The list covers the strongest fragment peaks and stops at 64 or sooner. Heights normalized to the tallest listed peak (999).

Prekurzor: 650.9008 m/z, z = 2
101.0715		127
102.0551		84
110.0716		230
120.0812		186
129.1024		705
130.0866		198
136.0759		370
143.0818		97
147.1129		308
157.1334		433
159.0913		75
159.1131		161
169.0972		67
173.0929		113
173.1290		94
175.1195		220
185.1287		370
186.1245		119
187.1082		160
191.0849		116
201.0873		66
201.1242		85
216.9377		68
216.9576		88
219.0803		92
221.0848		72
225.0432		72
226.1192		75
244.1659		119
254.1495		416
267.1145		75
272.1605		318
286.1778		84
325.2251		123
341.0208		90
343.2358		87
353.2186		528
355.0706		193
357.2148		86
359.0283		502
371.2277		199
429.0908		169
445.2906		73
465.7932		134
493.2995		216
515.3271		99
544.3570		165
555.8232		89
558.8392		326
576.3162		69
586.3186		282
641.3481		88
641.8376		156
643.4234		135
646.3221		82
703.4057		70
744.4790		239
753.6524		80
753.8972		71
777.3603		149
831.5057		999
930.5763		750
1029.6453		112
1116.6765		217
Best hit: ALSVVSTVVRAAK
Est. probability: 99%
Monoisotopic mass: 1299.7874 Da; Error: -0.3 ppm; Backbone bonds with an ion: 9 of 12; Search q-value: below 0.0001; Species: Mus musculus; Precursor neutral mass: 1299.787 Da; Residues the ladder does not order: A1-L2, R10-A12
Fragment annotation: 129.1024 y1-H2O; 130.0866 y1-NH3; 143.0818 internal AA; 147.1129 y1; 157.1334 a2; 159.1131 internal SV-CO; 169.0972 internal SV-H2O; 185.1287 b2; 187.1082 internal SV; 201.1242 y2-NH3; 244.1659 a3; 254.1495 b3-H2O; 272.1605 b3; 286.1778 internal SVV; 343.2358 a4; 353.2186 b4-H2O; 371.2277 b4; 445.2906 y4; 465.7932 y9++; 515.3271 y10++; 544.3570 y5; 558.8392 y11++; 643.4234 y6; 744.4790 y7; 831.5057 y8; 930.5763 y9; 1029.6453 y10; 1116.6765 y11

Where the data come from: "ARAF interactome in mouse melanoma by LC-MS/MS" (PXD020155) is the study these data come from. Sample organism: Mus musculus. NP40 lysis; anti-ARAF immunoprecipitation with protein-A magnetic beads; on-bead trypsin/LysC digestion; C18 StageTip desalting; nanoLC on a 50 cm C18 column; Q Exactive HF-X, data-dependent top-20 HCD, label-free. Sample conditions: strain: NRAS-mutated mouse melanoma cells; material: cultured melanoma cells; medium: HAM F-12 with 10% fetal bovine serum; extract: anti-ARAF immunoprecipitation, on-bead tryptic digest. The enzyme used for digestion was trypsin. Acquisition: HCD on Q Exactive HF-X.